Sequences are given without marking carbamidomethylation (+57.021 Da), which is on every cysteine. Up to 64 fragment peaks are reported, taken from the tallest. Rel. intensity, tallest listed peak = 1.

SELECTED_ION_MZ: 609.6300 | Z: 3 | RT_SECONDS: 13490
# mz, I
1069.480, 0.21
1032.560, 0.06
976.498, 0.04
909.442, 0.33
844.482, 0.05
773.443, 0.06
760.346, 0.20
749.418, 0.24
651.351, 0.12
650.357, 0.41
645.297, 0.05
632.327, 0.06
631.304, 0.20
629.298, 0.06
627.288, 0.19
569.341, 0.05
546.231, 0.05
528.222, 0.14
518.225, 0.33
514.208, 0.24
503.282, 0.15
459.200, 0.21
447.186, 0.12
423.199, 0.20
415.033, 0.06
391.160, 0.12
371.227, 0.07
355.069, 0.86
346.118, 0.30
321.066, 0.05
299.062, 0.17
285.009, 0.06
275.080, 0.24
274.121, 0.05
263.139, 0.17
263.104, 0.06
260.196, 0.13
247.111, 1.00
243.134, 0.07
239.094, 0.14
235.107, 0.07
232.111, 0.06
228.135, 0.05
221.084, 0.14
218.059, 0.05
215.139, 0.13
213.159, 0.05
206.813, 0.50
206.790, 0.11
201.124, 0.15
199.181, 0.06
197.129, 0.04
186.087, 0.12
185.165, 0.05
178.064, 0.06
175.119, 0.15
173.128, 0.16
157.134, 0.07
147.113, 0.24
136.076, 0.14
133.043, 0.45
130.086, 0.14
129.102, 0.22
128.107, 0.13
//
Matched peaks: 147.113 [y1 +K], 260.196 [y2 +L], 503.282 [y4 +NE], 650.357 [y5 +F], 749.418 [y6 +V], 909.442 [y7 +C], 1069.480 [y8 +C], 275.080 [b2 +NC], 346.118 [b3 +A], 459.200 [b4 +I], 546.231 [b5 +S], 645.297 [b6 +V], 129.102 [y1-H2O], 130.086 [y1-NH3], 371.227 [y3-H2O], 528.222 [b5-H2O], 627.288 [b6-H2O], 391.160 [int FNE], 133.043 [imm(C(cam))]
Hits:
1. NCAISVICCVFNELK (confidence 0.99)
Modified residues: only the fixed ones; Chemical formula: C77H127N21O24S3; Calculated monoisotopic mass: 1825.8525 Da; Mass error: +8.6 ppm; Intensity explained: 36%; Residues the ladder does not order: N1-C2, N12-E13

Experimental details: The sample was prepared from Homo sapiens. Experimental condition: strain: OVISE; material: cultured cells; genotype: ARID1A mutant with tet-inducible wild-type ARID1A; treatment: vehicle (DMSO); time: 96 h; medium: RPMI 1640 with 10% fetal calf serum. Fragmentation by HCD.